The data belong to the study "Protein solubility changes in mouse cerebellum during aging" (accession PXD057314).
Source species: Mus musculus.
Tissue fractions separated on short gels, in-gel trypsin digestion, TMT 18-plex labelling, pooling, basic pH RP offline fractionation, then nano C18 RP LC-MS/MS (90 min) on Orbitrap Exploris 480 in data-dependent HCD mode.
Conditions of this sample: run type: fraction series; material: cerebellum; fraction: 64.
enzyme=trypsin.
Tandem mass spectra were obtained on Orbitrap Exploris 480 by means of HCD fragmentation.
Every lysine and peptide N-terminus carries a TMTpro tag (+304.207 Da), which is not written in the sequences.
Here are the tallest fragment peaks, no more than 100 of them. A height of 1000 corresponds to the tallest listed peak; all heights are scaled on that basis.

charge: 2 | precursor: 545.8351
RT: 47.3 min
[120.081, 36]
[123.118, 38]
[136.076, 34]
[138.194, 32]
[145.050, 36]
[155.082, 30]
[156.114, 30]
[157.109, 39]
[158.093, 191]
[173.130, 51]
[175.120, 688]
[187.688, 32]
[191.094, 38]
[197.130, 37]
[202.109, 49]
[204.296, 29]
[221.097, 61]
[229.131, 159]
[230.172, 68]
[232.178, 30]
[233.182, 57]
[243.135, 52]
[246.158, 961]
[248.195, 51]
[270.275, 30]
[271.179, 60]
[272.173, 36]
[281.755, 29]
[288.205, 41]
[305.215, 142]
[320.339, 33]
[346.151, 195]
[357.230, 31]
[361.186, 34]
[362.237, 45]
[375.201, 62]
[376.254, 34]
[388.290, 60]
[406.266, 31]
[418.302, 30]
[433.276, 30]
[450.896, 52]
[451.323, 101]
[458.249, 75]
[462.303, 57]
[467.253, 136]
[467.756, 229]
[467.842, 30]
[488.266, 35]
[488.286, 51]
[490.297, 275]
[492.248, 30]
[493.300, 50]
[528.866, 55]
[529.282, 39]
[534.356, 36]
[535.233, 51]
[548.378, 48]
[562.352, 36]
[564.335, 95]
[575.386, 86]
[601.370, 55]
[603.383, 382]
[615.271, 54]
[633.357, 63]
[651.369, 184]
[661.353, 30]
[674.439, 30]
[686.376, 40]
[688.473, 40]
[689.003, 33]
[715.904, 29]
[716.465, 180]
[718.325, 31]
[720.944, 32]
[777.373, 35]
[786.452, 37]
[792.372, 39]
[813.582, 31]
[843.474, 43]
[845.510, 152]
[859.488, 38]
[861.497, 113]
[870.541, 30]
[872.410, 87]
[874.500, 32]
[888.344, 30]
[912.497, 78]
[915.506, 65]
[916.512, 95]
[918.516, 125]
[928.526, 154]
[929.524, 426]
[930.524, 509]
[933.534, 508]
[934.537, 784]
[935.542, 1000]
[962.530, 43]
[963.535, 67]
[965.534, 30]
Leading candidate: GQLLEAR - 98%
Formula: C41[13C]7H84N12[15N]2O14
Bonds covered: 6 of 6
Neutral mass: 1089.656 Da
Peak labels:
* 157.109 = y(1)-H2O
* 158.093 = y(1)-NH3
* 175.120 = y(1)
* 229.131 = y(2)-NH3
* 246.158 = y(2)
* 305.215 = cleaved tag
* 362.237 = b(1)
* 375.201 = y(3)
* 462.303 = a(2)
* 488.286 = y(4)
* 490.297 = b(2)
* 575.386 = a(3)
* 601.370 = y(5)
* 603.383 = b(3)
* 688.473 = a(4)
* 716.465 = b(4)
* 845.510 = b(5)